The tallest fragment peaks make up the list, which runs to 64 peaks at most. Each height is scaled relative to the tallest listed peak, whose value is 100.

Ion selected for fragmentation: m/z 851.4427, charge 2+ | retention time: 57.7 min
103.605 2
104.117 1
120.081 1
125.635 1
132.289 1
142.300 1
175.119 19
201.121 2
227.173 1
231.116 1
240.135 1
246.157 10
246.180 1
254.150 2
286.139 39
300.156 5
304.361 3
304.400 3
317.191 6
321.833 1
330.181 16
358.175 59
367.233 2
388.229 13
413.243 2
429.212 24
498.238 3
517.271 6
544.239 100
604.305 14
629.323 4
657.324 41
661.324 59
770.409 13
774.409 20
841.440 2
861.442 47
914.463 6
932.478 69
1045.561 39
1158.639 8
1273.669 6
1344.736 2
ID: [-17.0265]-QFVADLLASLGSEAAAR - 99%
Molecular formula: C75H120N20O25; Precursor mass error: -1.5 ppm; Matched intensity: 96%; Cleavages seen: 14 of 16; Source protein: Peptidase C1A papain C-terminal domain-containing protein (PCOR1329_LOCUS21127, A0ABN9RJL2); Observed mass: 1700.871 Da
Assigned peaks: 544.239 b5, 932.478 y10, 358.175 b3, 661.324 y7, 861.442 y9, 657.324 b6, 286.139 int(VAD), 1045.561 y11, 429.212 b4, 774.409 y8, 175.119 y1, 330.181 a3, 604.305 y6, 388.229 y4, 770.409 b7, 246.157 y2, 1158.639 y12, 914.463 y10-H2O, 1273.669 y13, 317.191 y3, 517.271 y5, 300.156 int(ADL), 629.323 a6, 201.121 int(SL), 841.440 b8, 227.173 int(LL), 231.116 a2, 120.081 F immonium

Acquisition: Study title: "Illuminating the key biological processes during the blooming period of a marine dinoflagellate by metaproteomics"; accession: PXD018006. The material is from Prorocentrum donghaiense. Digested with trypsin. Mass spectrometer: Q Exactive HF. Fragmentation method: HCD.